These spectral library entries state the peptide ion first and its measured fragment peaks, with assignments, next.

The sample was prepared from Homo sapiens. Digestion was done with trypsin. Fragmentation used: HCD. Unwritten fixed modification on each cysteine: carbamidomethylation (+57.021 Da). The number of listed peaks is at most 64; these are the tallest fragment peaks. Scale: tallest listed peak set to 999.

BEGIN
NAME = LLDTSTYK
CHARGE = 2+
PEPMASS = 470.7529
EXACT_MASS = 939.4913
97.565 / 55
99.764 / 58
105.366 / 51
106.029 / 64
110.072 / 78
111.021 / 60
111.124 / 71
111.160 / 72
114.092 / 73
115.022 / 115
120.081 / 191
129.103 / 198 (y1-H2O)
130.087 / 154 (y1-NH3)
136.077 / 89 (imm. Y)
139.022 / 114
140.690 / 74
147.113 / 193 (y1)
153.044 / 73
160.044 / 139
175.120 / 128
178.056 / 99
199.182 / 580 (a2)
210.027 / 128
212.023 / 94
221.711 / 92
227.177 / 101 (b2)
246.129 / 110
255.650 / 106
310.179 / 250 (y2)
369.146 / 122
387.160 / 157
400.165 / 94
420.038 / 117
498.263 / 125 (y4)
584.387 / 145
599.309 / 283 (y5)
714.336 / 999 (y6)
827.426 / 416 (y7)
828.419 / 155
END
Match probability: 0.99

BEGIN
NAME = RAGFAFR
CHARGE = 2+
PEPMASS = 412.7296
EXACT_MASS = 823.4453
110.072 / 92
112.088 / 213 (imm. R-NH3)
115.087 / 151
116.071 / 123
120.081 / 929 (imm. F)
129.103 / 194
130.087 / 63
136.076 / 82
140.083 / 74
141.103 / 140
147.114 / 116
157.110 / 105 (y1-H2O)
158.093 / 325 (y1-NH3)
159.093 / 92
162.092 / 55
168.114 / 71
169.099 / 55
170.061 / 84
173.130 / 344
173.439 / 106
175.120 / 950 (y1)
178.052 / 77
183.125 / 196
186.088 / 112
190.099 / 161
201.125 / 68
207.114 / 683
211.120 / 76 (b2-NH3)
226.119 / 67
234.146 / 223
244.094 / 163
276.135 / 116 (int AGF)
285.167 / 61 (b3)
305.163 / 254 (y2-NH3)
322.189 / 88 (y2)
345.191 / 63
347.173 / 58 (int AGFA)
347.230 / 66
376.199 / 74 (y3-NH3)
383.208 / 120
387.217 / 61
393.227 / 86 (y3)
404.220 / 991 (parent-NH3²⁺)
415.211 / 115 (b4-NH3)
432.238 / 365 (b4)
444.229 / 71
458.253 / 163
461.276 / 86
475.280 / 582 (a5)
486.249 / 395 (b5-NH3)
503.275 / 925 (b5)
540.296 / 76 (y4)
572.304 / 79
590.318 / 227
597.318 / 529 (y5)
605.323 / 245
622.349 / 752 (a6)
624.334 / 65
633.317 / 97 (b6-NH3)
650.344 / 374 (b6)
651.337 / 234
668.354 / 999 (y6)
678.337 / 164
765.407 / 303
END
Match probability: 0.99

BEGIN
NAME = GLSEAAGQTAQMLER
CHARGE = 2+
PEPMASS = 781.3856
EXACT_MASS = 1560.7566
136.077 / 71
143.118 / 124 (a2)
171.114 / 151 (b2)
173.439 / 113
175.120 / 110 (y1)
178.054 / 302
210.027 / 302
217.083 / 110 (int SE)
240.137 / 105 (b3-H2O)
242.980 / 68
244.995 / 53
258.147 / 82 (b3)
261.228 / 56
288.121 / 168 (int SEA)
304.163 / 68 (y2)
311.138 / 94
322.397 / 72
398.167 / 91
475.244 / 81
511.252 / 71 (b6-H2O)
548.289 / 100 (y4)
676.346 / 123 (y5)
687.333 / 109 (y13-H2O²⁺)
747.390 / 237 (y6)
848.436 / 472 (y7)
905.184 / 87
944.432 / 74
976.495 / 239 (y8)
1016.495 / 85 (y9-NH3)
1017.496 / 99 (y9-NH3 iso1)
1033.517 / 999 (y9)
1104.554 / 637 (y10)
1175.594 / 500 (y11)
1391.637 / 76
END
Match probability: 0.99